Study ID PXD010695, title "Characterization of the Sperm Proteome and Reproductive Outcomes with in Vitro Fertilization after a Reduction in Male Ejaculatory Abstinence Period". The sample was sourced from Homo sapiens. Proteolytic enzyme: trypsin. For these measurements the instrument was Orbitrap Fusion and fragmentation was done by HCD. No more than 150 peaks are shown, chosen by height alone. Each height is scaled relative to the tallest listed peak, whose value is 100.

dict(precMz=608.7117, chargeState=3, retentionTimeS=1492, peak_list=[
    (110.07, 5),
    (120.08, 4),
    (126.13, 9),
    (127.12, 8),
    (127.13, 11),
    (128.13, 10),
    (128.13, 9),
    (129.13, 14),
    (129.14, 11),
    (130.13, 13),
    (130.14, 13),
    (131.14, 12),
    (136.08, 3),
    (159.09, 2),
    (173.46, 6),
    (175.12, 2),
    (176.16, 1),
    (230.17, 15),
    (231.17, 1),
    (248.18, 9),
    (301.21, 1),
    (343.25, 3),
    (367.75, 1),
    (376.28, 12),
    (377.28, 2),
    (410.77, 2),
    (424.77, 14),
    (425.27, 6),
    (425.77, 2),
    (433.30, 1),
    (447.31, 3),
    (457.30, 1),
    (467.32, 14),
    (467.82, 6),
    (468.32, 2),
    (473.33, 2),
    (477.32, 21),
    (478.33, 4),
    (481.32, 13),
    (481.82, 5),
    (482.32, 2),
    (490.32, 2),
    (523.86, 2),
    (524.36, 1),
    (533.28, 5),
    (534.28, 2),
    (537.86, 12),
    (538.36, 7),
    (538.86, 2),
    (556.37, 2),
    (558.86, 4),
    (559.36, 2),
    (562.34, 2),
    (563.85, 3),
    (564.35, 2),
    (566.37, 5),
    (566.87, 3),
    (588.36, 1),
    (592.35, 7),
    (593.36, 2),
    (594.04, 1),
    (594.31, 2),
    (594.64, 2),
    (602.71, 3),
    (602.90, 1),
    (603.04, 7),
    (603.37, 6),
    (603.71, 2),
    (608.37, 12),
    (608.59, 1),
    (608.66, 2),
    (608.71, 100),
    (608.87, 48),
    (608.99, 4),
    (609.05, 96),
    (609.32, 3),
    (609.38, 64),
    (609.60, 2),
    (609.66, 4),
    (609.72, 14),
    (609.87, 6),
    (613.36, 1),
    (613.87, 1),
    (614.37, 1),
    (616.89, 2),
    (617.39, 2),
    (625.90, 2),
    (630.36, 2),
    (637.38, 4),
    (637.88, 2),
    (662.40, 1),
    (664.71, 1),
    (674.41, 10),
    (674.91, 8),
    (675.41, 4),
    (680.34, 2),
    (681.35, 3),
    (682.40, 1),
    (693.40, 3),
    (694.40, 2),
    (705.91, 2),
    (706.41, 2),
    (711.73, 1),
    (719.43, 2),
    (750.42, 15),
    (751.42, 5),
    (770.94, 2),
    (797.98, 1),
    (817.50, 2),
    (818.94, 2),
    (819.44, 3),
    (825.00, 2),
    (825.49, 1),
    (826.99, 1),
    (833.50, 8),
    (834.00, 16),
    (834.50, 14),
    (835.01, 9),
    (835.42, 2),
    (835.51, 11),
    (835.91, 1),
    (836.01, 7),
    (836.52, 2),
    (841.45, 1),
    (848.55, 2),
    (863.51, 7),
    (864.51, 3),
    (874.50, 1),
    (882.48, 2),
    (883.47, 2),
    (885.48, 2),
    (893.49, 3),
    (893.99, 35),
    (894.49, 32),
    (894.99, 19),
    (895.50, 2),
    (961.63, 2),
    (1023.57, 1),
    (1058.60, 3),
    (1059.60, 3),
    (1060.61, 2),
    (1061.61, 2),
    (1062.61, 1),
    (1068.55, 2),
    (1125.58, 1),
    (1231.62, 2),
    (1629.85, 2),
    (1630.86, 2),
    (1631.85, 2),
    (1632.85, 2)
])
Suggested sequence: [+229.1629]-K[+229.1629]FNILGTN[+0.9840]TK[+229.1629]
P(correct): 99%
Next best: none
Mods: a TMT 6/10/11-plex tag on the N-terminus, a TMT 6/10/11-plex tag on K1, deamidation on N8 and a TMT 6/10/11-plex tag on K10; Chemical formula: C75[13C]12H145N16[15N]3O22; Calculated monoisotopic mass: 1823.1125 Da; Organism: Homo sapiens
Assignments: [(120.08, "imm. F"), (126.13, "reporter ion"), (127.12, "reporter ion"), (127.13, "reporter ion"), (128.13, "reporter ion"), (128.13, "reporter ion"), (129.13, "reporter ion"), (129.14, "reporter ion"), (130.13, "reporter ion"), (130.14, "reporter ion"), (131.14, "reporter ion"), (230.17, "whole tag"), (231.17, "whole tag 13C"), (367.75, "b2^2"), (376.28, "y1"), (377.28, "y1 13C"), (424.77, "b3^2"), (425.27, "b3^2 13C"), (425.77, "b3^2 13C2"), (477.32, "y2"), (478.33, "y2 13C"), (481.32, "b4^2"), (481.82, "b4^2 13C"), (482.32, "b4^2 13C2"), (537.86, "b5^2"), (538.36, "b5^2 13C"), (538.86, "b5^2 13C2"), (566.37, "b6^2"), (566.87, "b6^2 13C"), (592.35, "y3"), (593.36, "y3 13C"), (602.71, "parent-H2O^3"), (603.04, "parent-NH3^3"), (603.37, "parent-NH3^3 13C"), (603.71, "parent-NH3^3 13C2"), (608.71, "parent^3"), (609.05, "parent^3 13C"), (609.38, "parent^3 13C2"), (609.72, "parent^3 13C3"), (616.89, "b7^2"), (617.39, "b7^2 13C"), (674.41, "b8^2"), (674.91, "b8^2 13C"), (675.41, "b8^2 13C2"), (693.40, "y4"), (694.40, "y4 13C"), (750.42, "y5"), (751.42, "y5 13C"), (848.55, "b3"), (863.51, "y6"), (864.51, "y6 13C"), (961.63, "b4")]